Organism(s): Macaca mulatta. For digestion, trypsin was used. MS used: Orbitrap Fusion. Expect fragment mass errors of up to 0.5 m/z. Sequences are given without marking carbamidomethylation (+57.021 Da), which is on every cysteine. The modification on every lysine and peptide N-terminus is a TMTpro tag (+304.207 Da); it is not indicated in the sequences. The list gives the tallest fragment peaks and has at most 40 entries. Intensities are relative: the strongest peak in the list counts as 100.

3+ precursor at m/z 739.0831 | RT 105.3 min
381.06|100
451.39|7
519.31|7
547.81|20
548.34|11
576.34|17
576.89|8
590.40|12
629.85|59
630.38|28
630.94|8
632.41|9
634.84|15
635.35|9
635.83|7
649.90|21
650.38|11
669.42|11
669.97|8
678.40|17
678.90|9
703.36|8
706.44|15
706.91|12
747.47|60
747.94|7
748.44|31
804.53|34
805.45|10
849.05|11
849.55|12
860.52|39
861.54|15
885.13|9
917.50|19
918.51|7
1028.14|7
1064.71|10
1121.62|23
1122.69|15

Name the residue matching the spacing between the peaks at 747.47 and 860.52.
The residue mass of leucine or isoleucine (L/I) is 113.08, which matches the gap of 113.05.

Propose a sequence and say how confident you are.
1. VVEDLPHGFLTLAALCR	0.99

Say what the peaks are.
b4 = 747.47, y11²⁺ = 629.85, b5 = 860.52, y7 = 804.53, y10 = 1121.62, b9²⁺ = 649.90, b7²⁺ = 547.81, y8 = 917.50, y12²⁺ = 678.40, b8²⁺ = 576.34, y10 iso1 = 1122.69, b10²⁺ = 706.44, b5 iso1 = 861.54, y5 = 590.40, y12-H2O²⁺ = 669.42, b13²⁺ = 849.05, y7 iso1 = 805.45, y9 = 1064.71, b3 = 632.41, y6 = 703.36, y4 = 519.31, b11-H2O²⁺ = 747.94, y8 iso1 = 918.51

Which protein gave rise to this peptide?
Hormone-sensitive lipase (LIPE, F7EWI0), residues 1024 to 1040; the same sequence is also encoded elsewhere (other genes: 1).